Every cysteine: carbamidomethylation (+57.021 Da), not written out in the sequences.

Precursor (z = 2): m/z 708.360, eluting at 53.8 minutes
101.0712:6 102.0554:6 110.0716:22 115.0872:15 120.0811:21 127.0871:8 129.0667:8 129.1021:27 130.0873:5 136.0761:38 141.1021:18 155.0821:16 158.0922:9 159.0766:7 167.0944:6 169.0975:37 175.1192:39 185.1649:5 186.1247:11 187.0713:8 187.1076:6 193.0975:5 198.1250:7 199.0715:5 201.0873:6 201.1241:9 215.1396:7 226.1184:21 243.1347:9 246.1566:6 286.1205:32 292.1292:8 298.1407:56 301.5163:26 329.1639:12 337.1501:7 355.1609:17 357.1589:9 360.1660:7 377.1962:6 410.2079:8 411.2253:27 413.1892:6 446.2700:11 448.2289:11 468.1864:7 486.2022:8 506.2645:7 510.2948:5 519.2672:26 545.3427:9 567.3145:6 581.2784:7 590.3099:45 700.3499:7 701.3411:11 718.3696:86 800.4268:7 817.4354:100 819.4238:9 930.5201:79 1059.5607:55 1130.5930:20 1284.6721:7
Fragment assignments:
mz,ion
175.1192,y1
246.1566,y2
377.1962,y3
448.2289,y4
519.2672,y5
590.3099,y6
718.3696,y7
817.4354,y8
930.5201,y9
1059.5607,y10
1130.5930,y11
1284.6721,y13
286.1205,b3
357.1589,b4
486.2022,b5
158.0922,y1-NH3
360.1660,y3-NH3
701.3411,y7-NH3
468.1864,b5-H2O
581.2784,b6-H2O
329.1639,a4
127.0871,GP-CO internal
141.1021,PA-CO internal
155.0821,GP internal
169.0975,PA internal
201.0873,AE internal
215.1396,EL-CO internal
226.1184,GPA internal
243.1347,EL internal
298.1407,PAE internal
355.1609,GPAE internal
411.2253,PAEL internal
510.2948,PAELV internal
101.0712,imm. Q
102.0554,imm. E
Candidate: MGPAELVQAAAMAR [0.99]
Share of listed intensity explained: 72%
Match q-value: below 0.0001
From protein: Sugar-binding domain-containing protein (OGH68_05990, A0ABY6IHC4)
Measured neutral mass: 1414.705 Da
Stretches of unproven order: G2-P3

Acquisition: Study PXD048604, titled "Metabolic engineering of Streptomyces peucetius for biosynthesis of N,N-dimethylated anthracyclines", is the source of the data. The sample was sourced from Streptomyces peucetius subsp. caesius. For digestion, trypsin was used. Run on Q Exactive HF, fragmented with HCD.